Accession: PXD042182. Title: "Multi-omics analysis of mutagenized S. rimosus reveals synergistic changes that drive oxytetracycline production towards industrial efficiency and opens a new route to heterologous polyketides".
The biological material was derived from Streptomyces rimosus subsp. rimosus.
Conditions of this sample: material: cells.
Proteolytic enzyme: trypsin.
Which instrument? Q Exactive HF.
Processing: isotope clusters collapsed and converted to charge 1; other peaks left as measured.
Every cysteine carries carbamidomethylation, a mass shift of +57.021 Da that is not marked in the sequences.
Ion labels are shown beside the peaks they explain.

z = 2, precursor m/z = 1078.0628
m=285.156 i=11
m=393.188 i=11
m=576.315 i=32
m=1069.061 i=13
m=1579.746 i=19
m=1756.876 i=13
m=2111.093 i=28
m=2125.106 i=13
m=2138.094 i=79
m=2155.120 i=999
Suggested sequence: no peptide assigned
Observed mass: 2154.111 Da